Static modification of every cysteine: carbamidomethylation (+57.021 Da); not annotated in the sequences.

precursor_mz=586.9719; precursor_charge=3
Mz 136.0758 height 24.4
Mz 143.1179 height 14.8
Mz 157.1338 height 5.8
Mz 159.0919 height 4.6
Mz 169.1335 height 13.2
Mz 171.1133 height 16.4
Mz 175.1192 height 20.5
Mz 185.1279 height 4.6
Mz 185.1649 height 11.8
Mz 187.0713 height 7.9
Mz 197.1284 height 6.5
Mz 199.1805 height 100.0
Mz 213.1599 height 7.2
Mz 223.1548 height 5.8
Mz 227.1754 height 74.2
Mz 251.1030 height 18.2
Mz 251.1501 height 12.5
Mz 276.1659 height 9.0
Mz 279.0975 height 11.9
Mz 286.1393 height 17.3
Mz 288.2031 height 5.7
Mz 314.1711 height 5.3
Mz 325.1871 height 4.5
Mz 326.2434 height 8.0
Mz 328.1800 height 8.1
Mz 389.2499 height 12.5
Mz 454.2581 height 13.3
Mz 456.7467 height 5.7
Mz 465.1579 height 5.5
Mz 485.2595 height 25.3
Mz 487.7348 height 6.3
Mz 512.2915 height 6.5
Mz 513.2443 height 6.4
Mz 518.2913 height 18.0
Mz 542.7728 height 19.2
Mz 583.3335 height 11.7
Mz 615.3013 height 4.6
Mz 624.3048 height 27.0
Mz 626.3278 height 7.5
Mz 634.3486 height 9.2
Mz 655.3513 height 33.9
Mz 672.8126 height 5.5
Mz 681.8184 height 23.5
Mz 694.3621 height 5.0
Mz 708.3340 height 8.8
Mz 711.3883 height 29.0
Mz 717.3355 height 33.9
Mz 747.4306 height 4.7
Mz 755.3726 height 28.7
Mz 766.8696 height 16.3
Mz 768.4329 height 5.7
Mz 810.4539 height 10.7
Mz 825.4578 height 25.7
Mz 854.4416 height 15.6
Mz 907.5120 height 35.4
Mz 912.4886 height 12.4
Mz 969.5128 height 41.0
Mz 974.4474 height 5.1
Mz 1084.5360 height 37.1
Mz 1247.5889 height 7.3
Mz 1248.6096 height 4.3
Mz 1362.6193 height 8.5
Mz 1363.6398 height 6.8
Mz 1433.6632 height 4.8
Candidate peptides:
1. LLVADYDGSGLHELTR | 0.99
Bond coverage: 14 of 15
Source protein: Guanosine pentaphosphatase, also has exopolyphosphatase activity (gppA, Q0RCH1)
Protein positions: 16-31
Organism: Frankia alni
Measured neutral mass: 1757.894 Da
Order taken from the database: none
Assignments:
Imm-Y 136.08
internal-VA-28 143.12
internal-VA 171.11
y1 175.12
internal-LV-28 185.16
internal-AD 187.07
a2 199.18
internal-LV 213.16
b2 227.18
internal-DY-28 251.10
y2 276.17
internal-DY 279.10
internal-VAD 286.14
b3 326.24
y5^2+ 328.18
y3 389.25
y8^2+ 456.75
internal-ADYD 465.16
y9^2+ 485.26
y4 518.29
y10^2+ 542.77
y11-18^2+ 615.30
y11^2+ 624.30
y5 655.35
y12-18^2+ 672.81
y12^2+ 681.82
y13-18^2+ 708.33
y13^2+ 717.34
y14^2+ 766.87
y6 768.43
y7 825.46
y8 912.49
y9 969.51
y10 1084.54
y11 1247.59
y12 1362.62
y13 1433.66
Looks chimeric with: HLFDLEVPVQATHVR (3+, m/z 587.65): b2 251.15, y4 512.29, b4 513.24, y5 583.33, b5 626.33, y6 711.39, b6 755.37, y7 810.45, b7 854.44, y8 907.51

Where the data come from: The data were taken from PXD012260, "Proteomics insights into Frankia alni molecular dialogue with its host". Source species: Frankia alni ACN14a. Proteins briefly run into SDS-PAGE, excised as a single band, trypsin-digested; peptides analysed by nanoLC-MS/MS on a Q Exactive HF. Experimental condition: strain: ACN14a. Protein cleavage by trypsin.